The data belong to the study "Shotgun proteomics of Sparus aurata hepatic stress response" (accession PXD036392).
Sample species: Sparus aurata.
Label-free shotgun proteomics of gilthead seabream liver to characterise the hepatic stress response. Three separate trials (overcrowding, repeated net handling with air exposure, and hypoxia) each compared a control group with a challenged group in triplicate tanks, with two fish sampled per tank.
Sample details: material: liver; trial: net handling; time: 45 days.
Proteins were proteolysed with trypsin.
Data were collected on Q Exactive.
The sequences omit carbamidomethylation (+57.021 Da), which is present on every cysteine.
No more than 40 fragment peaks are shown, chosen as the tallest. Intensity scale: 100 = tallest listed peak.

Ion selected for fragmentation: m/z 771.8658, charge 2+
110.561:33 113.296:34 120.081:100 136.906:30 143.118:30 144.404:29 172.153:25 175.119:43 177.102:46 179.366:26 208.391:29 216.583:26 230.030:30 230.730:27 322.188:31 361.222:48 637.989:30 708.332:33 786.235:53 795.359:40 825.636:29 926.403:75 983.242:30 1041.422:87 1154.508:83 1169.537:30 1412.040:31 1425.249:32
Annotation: 175.119 (y(1) +R) | 322.188 (y(2) +F) | 708.332 (y(5) +EQE) | 795.359 (y(6) +S) | 926.403 (y(7) +M) | 1041.422 (y(8) +D) | 1154.508 (y(9) +L) | 120.081 (Imm-F)
Top hit: LAGFLDMSEQEFR
Confidence: 99%
Other contenders: nothing close
Calculated monoisotopic mass: 1541.7184 Da
Mass error: -0.9 ppm
Intensity explained: 43%
Cleavages seen: 7 of 12
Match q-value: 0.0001
From protein: Eukaryotic translation initiation factor 3 subunit L (EIF3L, A0A671XK34)
Location: 478-490
Residues the ladder does not order: L1-F4, E9-E11